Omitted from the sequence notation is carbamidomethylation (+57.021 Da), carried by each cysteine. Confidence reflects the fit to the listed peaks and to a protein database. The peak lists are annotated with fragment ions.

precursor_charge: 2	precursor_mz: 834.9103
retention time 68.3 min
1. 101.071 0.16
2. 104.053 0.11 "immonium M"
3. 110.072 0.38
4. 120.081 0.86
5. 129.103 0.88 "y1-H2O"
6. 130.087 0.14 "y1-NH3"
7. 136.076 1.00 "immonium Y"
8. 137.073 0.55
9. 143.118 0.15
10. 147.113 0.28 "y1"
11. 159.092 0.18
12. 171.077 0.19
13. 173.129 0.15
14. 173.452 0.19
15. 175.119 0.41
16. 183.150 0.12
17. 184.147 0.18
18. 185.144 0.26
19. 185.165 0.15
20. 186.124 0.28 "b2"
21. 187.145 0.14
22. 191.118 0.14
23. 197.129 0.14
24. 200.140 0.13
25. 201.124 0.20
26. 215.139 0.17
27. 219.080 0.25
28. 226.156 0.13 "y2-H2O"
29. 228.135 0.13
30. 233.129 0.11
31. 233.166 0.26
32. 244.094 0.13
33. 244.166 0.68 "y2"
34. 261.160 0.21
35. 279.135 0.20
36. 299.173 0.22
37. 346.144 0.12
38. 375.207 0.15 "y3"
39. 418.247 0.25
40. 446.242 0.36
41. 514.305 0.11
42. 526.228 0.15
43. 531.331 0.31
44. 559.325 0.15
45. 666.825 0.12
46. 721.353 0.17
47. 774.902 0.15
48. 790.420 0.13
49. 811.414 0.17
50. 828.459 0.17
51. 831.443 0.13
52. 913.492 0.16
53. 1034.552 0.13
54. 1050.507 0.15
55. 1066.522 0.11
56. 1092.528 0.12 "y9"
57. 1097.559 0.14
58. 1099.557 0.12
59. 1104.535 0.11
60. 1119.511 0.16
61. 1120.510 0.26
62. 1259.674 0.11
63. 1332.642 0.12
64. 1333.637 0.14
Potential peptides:
1) GKYDLCVLDVMMPK (high)
PTMs: only the fixed ones; Molecular formula: C73H121N17O21S3; Precursor error: -1.5 ppm; Bond coverage: 5 of 13; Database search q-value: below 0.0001; Observed mass: 1667.806 Da; Order not shown by the fragments: G1-K2, Y3-L5, C6-M11

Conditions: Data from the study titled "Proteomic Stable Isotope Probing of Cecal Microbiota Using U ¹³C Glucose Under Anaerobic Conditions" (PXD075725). Proteomic stable isotope probing was used to identify active members of mouse cecal microbiota that assimilate carbon from glucose. Cecal microbiota were incubated anaerobically in deoxygenated M9 medium with 100% U-13C glucose, and proteins were analysed by metaproteomics to measure 13C incorporation. Experimental condition: organism: mouse cecal microbiota; treatment: 100% U-13C glucose labelling; medium: deoxygenated M9 medium with 0.3 g/L sodium thioglycolate; setting: anaerobic incubation. Proteins were cut into peptides with trypsin. Fragmentation: HCD; instrument: Orbitrap Fusion Lumos.